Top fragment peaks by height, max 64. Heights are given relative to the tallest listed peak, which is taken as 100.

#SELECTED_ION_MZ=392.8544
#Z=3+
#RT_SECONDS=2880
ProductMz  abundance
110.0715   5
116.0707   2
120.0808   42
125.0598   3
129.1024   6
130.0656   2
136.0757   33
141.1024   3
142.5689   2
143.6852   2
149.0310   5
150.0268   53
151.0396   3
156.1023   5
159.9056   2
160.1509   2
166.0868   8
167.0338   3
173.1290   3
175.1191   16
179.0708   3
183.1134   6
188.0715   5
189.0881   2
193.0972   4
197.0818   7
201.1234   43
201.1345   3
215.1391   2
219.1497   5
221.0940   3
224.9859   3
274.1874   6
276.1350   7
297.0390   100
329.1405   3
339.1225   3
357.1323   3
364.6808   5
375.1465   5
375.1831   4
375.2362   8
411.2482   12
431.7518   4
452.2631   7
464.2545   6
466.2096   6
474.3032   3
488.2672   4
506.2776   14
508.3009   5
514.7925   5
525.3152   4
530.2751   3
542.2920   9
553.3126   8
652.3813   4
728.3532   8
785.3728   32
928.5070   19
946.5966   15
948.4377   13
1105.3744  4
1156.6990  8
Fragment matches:
175.12: y1 +R
274.19: y2 +V
411.25: y3 +H
542.29: y4 +M
728.35: y6 +GE
364.68: y6++
785.37: y7 +G
948.44: y8 +Y
466.21: y8-NH3++
201.12: a2
110.07: H immonium
136.08: Y immonium
Interpretation: DIYGGEMHVR [very high, 99%]
Mods: none; Error: +1.7 ppm; Matched intensity: 30%; Source protein: Occludin (OCLN, Q16625); Protein positions: 27-36; Precursor neutral mass: 1175.541 Da; Residues the ladder does not order: D1-I2, G5-E6

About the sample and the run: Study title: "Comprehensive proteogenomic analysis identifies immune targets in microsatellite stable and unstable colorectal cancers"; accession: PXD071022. The specimen is from Homo sapiens. Sample details: material: primary tumor tissue (colon); clinical group: colorectal adenocarcinoma; extract: HLA class I peptides (W6/32 immunoprecipitation). Undigested sample; no protease applied. Instrument used: Orbitrap Ascend.